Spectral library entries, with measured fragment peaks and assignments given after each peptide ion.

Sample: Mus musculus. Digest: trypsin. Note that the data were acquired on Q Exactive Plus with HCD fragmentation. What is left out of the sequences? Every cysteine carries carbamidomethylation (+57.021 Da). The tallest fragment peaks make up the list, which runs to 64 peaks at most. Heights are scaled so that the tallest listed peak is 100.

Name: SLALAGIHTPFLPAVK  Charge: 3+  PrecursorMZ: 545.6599
120.081 18 Imm-F
128.107 6
129.102 11 y1-H2O
130.065 22
130.086 9 y1-NH3
136.076 12
141.102 2 PA-CO internal
142.110 3
143.118 2
147.112 14 y1
157.134 10 LA-CO internal
159.092 2
166.061 6
169.098 4 PA internal
170.060 11
173.113 3
173.129 100 a2
175.119 7
185.128 8 LA internal
199.180 4
201.123 36 b2
207.124 2
213.087 2
226.154 2
235.119 15
239.114 5 HT internal
242.151 2 LAG internal
246.180 6 y2
251.151 2 IH internal
268.165 2 PAV internal
272.160 7 b3
308.170 2 GIH internal
313.188 6 ALAG internal
348.203 2
351.209 5
355.235 2 LAGI internal
379.210 2 AGIH internal
398.279 4
414.271 20 y4
452.252 2
480.255 2
497.295 2
505.275 2
549.304 9
563.334 2
573.335 3
593.335 2
630.257 2
644.371 7
664.380 6
692.314 2
717.922 2 y14^2+
743.444 8
761.289 2
764.433 2
771.480 20 y7
807.417 2
856.525 14
872.525 7 y8
920.496 2
950.549 2
1009.581 7 y9
1021.582 7
1189.680 2
ID confidence: 99%

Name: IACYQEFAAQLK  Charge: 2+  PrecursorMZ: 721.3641
101.071 15 Imm-Q
102.055 19 Imm-E
104.053 9
110.071 19
120.081 24 Imm-F
129.102 57 y1-H2O
130.086 31 y1-NH3
133.043 38 Imm-C(cam)
136.076 100 Imm-Y
141.066 11
147.113 44 y1
155.081 12
157.133 19 a2
169.060 11
175.119 30
185.128 13 b2
186.087 18
199.180 31
213.087 10
216.097 11
226.155 34
227.176 28
232.075 17
247.107 25
254.150 29
258.144 15
260.196 13 y2
265.118 45
275.101 6
293.113 16
296.105 26
345.158 24 b3
347.192 9
350.207 9
367.233 11
371.228 10 y3-NH3
421.253 24
429.176 16
459.292 13 y4
530.329 17 y5
536.281 6
575.259 12
635.353 26
637.246 11
677.396 21 y6
750.379 38
806.440 29 y7
828.367 12
849.446 56
917.467 12 y8-NH3
923.437 14
928.446 9
934.493 18 y8
971.499 10
978.487 37
1003.535 10
1074.576 14
1079.537 29
1097.561 21 y9
1150.572 41
1187.642 10
1257.574 10
1258.595 9
1328.630 9 y11
ID confidence: 99%

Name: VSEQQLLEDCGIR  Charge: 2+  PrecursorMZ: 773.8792
110.072 28
120.081 51
129.066 12
129.102 18
136.076 13
147.076 11
147.113 11
159.113 6 a2
169.097 14 b2-H2O
175.119 29 y1
187.108 7 b2
187.144 11
199.071 5 SE-H2O internal
201.123 6
202.082 6
215.139 6
217.082 15 SE internal
217.136 7
230.077 6
235.108 14
240.097 32 EQ-H2O internal
241.081 15
257.125 13 QQ internal
258.109 13 EQ internal
262.118 6
274.121 18
282.181 12
298.139 12 b3-H2O
332.124 18
333.177 6
345.140 12 SEQ internal
345.225 6 y3
353.183 13
368.156 17
429.138 6
432.219 11
444.210 12 b4
473.199 12 SEQQ internal
505.254 42 y4
572.251 5
620.283 39 y5
685.340 20
690.307 12
749.325 73 y6
805.330 34
855.399 7
862.407 100 y7
882.383 13
886.403 6
918.410 14
970.436 5
975.493 75 y8
987.452 27
995.468 6
1072.548 6
1082.514 7
1086.530 13 y9-NH3
1100.532 7
1103.546 45 y9
1124.504 7
1175.575 37
1176.526 6
1214.588 6 y10-NH3
1231.615 6 y10
ID confidence: 99%

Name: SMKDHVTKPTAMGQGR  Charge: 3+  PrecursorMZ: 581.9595
127.087 17
129.102 100
130.086 19
136.076 6
143.081 7
145.097 6
147.113 20
153.065 5
159.076 5
169.097 20
171.076 5
173.092 5
173.128 29
175.089 9
175.119 25 y1
187.107 32
191.084 5 a2
197.092 22
200.139 22
201.123 15
203.085 9
213.160 9
215.102 23
226.118 6
228.134 4
244.165 9
246.156 4
258.146 7
272.170 4
275.170 7
321.156 5
352.161 6 y7-NH3^2+
373.253 18
409.205 5 y8^2+
417.219 9 y4
430.231 4
445.249 9
462.196 5 b4
548.258 6 y5
558.337 6
587.277 5
615.318 21
619.300 22 y6
633.287 4
645.366 19
660.366 4
720.347 16 y7
746.390 6
760.391 38
789.360 30
796.386 5
799.386 6 b7
800.374 5 y8-NH3
817.398 37 y8
819.405 5
860.431 5
861.438 26
873.031 5
912.468 11
924.448 5
930.465 4
948.467 47
964.506 4
1621.973 5
ID confidence: 99%